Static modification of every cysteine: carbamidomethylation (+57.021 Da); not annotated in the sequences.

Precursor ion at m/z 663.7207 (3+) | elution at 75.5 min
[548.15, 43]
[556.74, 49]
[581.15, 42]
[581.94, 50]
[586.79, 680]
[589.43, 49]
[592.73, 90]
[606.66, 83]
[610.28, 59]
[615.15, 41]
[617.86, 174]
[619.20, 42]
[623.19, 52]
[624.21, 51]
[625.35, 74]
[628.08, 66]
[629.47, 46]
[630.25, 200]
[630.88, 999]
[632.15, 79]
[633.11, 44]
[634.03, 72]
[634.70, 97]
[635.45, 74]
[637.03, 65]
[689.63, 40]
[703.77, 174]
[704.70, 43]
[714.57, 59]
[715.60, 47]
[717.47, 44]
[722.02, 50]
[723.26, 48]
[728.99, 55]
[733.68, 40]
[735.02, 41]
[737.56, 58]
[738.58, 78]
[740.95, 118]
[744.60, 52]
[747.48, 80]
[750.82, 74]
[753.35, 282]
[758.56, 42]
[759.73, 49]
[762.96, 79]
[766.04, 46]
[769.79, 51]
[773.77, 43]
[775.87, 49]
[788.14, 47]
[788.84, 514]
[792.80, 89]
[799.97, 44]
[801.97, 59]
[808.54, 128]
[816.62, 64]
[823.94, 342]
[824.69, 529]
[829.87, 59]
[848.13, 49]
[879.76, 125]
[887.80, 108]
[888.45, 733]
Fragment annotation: y12^2 703.77; y13^2 753.35; y14^2 788.84; y15^2 823.94; y16^2 888.45; y16^3 592.73
Plausible peptides: {"DVQAAVTTIKAKRTIQFV": 0.90}
Modifications: none
Molecular formula: C89H153N25O26
Cleavages seen: 5 of 17
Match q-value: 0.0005
Species: Schizosaccharomyces pombe
Observed mass: 1988.140 Da
Stretches of unproven order: D1-V2, T7-V18

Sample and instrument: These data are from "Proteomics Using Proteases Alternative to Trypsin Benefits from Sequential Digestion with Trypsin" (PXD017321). organism=Schizosaccharomyces pombe OY26. Conditions of this sample: strain: oy26; material: whole cell lysate; extract: in-gel digest with AspN. Proteins were cut into peptides with Asp-N. Acquisition details: instrument LTQ Orbitrap Elite, fragmentation CID. Expect fragment mass errors of up to 0.5 m/z.